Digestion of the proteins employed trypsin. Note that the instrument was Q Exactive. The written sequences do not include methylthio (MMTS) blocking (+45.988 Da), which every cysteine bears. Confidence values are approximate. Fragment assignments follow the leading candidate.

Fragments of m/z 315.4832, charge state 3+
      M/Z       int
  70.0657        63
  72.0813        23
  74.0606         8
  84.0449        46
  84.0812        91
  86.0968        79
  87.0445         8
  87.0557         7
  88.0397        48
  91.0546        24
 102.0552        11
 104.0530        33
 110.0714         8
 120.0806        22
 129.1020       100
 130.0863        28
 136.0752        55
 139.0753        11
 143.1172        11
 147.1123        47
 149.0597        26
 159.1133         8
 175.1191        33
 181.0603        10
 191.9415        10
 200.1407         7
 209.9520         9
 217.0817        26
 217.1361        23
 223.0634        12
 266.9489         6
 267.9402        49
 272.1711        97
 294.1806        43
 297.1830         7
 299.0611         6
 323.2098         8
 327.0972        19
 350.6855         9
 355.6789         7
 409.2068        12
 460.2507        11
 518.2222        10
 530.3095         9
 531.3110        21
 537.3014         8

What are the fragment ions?
y1 (147.1123) | y1 2+ (74.0606) | y2 (294.1806) | y3 (409.2068) | y4 (537.3014) | y5 2+ (350.6855) | y1-H2O (129.1020) | y1-NH3 (130.0863) | b4-H2O (518.2222) | a1 (88.0397) | a2 (217.0817) | immonium E-H2O (84.0449) | immonium K-NH3 (84.0812) | immonium E (102.0552) | immonium F (120.0806) | immonium Y (136.0752)

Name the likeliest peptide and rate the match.
DEYKDFK (prob. 98%)